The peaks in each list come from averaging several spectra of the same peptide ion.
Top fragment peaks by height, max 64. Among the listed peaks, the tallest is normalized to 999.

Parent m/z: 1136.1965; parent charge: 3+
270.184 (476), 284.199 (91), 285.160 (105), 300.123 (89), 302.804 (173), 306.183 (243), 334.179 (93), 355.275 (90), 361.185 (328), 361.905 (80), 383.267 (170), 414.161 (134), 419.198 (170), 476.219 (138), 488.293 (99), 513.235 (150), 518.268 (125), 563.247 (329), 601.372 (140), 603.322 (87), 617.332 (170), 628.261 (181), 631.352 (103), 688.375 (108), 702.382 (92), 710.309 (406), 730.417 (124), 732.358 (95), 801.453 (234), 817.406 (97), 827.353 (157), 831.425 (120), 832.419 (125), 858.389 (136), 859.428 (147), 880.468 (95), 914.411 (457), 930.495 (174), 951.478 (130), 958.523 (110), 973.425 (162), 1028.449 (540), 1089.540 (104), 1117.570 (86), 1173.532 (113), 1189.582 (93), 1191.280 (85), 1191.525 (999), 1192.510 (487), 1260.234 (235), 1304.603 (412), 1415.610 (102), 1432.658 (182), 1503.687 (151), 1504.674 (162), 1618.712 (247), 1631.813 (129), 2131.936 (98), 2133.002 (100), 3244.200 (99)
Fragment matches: 361.185: y3 +ADR | 476.219: y4 +D | 563.247: y5 +S | 710.309: y6 +F | 914.411: y8 +GF | 1028.449: y9 +N | 1191.525: y10 +Y | 1304.603: y11 +L | 1432.658: y12 +Q | 1503.687: y13 +A | 1618.712: y14 +D | 2131.936: y19 | 270.184: b3 +VVA | 383.267: b4 +I | 601.372: b6 +FA | 730.417: b7 +E | 801.453: b8 +A | 930.495: b9 +E | 1415.610: y12-NH3 | 355.275: a4 | 284.199: int VAI | 300.123: int PSD | 419.198: int FAEA | 1192.510: y10 iso1 | 1504.674: y13 iso1
Proposed peptides:
1. VVAIFAEAEPFTPSDN(+0.98)VDAQLYNGFFSDADR	confident, 99%
Calculated mass: 3405.5677 Da
Matched intensity: 61%
Source protein: Exodeoxyribonuclease I (sbcB, P04995)
Protein positions: 347-377
Taxon: Escherichia coli

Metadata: The sample is from Escherichia coli. The technique used to fragment the peptides was HCD.